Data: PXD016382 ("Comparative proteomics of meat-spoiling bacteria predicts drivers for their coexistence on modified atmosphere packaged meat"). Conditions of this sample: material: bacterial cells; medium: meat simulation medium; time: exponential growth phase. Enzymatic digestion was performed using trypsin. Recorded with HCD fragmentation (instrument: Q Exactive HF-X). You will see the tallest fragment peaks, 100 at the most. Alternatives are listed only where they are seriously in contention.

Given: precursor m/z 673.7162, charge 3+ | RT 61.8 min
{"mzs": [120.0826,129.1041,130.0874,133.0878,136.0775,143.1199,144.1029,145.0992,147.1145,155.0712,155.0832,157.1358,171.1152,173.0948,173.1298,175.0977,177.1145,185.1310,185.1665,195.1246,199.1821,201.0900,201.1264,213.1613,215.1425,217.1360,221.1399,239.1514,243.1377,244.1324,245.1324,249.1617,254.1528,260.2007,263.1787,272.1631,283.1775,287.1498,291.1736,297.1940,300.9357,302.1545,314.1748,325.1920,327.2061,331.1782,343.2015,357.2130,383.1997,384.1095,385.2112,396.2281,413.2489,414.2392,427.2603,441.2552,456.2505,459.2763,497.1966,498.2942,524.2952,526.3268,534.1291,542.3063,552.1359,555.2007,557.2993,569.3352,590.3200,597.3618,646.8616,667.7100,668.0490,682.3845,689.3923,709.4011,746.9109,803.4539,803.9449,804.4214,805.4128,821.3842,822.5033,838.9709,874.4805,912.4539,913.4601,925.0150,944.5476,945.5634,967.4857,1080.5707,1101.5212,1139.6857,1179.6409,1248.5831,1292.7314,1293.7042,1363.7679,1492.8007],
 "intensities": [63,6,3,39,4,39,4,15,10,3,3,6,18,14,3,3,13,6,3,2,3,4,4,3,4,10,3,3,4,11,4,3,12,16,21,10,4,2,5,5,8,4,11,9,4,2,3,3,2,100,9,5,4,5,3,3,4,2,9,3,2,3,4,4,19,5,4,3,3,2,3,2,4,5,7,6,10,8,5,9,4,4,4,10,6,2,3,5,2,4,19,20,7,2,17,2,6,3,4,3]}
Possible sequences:
#1 GLTAAIEAIVLYDGKEDLK, probability 0.99
Theoretical neutral mass: 2018.0936 Da; Precursor error: +16.4 ppm; From protein: Pyrrolidone-carboxylate peptidase (pcp, A0A7Z8G6B4); Residues: 190-208; Organism: Carnobacterium divergens; Precursor neutral mass: 2018.127 Da; Stretches of unproven order: G1-L2, G14-D17
Assigned peaks:
y1: 147.11
y2: 260.20
y6: 689.39
y7: 804.42
y8: 967.49
y9: 1080.57
y10: 1179.64
y10 2+: 590.32
y11: 1292.73
y11 2+: 646.86
y12: 1363.77
y12 2+: 682.38
y13: 1492.80
y13 2+: 746.91
y14 2+: 803.45
y15 2+: 838.97
y16 2+: 874.48
y17 2+: 925.02
b2: 171.12
b3: 272.16
b4: 343.20
b5: 414.24
y1-H2O: 129.10
y1-NH3: 130.09
y3-H2O: 357.21
b3-H2O: 254.15
b4-H2O: 325.19
b5-H2O: 396.23
b8-H2O: 709.40
a2: 143.12
p-H2O 3+: 667.71
int TAA: 244.13
int AIE: 314.17
int AAIE: 385.21
int IEAI: 427.26
imm(Y): 136.08
p-H2O 3+ M+1: 668.05